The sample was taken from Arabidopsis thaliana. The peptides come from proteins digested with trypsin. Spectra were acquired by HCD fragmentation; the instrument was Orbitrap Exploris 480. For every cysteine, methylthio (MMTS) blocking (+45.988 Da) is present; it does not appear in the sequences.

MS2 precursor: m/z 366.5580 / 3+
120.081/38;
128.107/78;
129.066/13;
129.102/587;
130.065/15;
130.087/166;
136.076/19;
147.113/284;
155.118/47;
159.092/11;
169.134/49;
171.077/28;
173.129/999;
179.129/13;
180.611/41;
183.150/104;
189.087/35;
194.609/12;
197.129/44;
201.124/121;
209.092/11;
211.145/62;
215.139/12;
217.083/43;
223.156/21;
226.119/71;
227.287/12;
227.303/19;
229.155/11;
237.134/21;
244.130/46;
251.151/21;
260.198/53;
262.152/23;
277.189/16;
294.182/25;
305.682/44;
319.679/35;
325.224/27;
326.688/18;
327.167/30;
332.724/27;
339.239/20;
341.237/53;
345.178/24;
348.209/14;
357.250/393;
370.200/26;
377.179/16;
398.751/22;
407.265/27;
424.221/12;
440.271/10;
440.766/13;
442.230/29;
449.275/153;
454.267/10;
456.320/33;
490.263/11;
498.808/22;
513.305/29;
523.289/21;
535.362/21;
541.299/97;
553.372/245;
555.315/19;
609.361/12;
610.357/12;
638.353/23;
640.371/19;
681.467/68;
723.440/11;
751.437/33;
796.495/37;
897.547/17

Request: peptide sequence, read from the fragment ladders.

The precursor sits at m/z 366.5580 with charge 3+, so the neutral mass is 1096.652 Da.

With water plus a proton (19.018) as the starting point, the y ladder from the C-terminus reads:
y1 147.113: +128.095 = K
y2 260.198: +113.085 = L/I
y3 357.250: +97.052 = P
y4 456.320: +99.070 = V
y5 553.372: +97.052 = P
y6 681.467: +128.095 = K
y7 796.495: +115.028 = D
y8 897.547: +101.052 = T
Step from the final y ion to the whole peptide (MH+): 200.11 = a gap, perhaps L/I + S, or T + V

Reading, N- to C-terminus: <gap 200.11>TDKPVPLK (unresolved stretches are given as masses). I and L are not distinguished.

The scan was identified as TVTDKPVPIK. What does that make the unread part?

- TV: calculated 200.116, observed 200.11
Whole peptide: calculated 1096.649 Da, measured 1096.652.

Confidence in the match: 0.99
Fragment annotation: y1 147.113 | y2 260.198 | y3 357.250 | y3++ 179.129 | y4 456.320 | y5 553.372 | y5++ 277.189 | y6 681.467 | y6++ 341.237 | y7 796.495 | y7++ 398.751 | y8 897.547 | y8++ 449.275 | y9++ 498.808 | b2 201.124 | y1-H2O 129.102 | y1-NH3 130.087 | y3-H2O 339.239 | y6-NH3++ 332.724 | y8-H2O++ 440.271 | y8-NH3++ 440.766 | a2 173.129 | internal PV-CO 169.134 | internal PI-CO 183.150 | internal TD-CO 189.087 | internal PV 197.129 | internal PI 211.145 | internal TD 217.083 | internal DK 244.130 | internal PVP 294.182 | internal KPV 325.224 | internal TDK-H2O 327.167 | internal TDK 345.178 | internal PVPI 407.265 | internal TDKP 442.230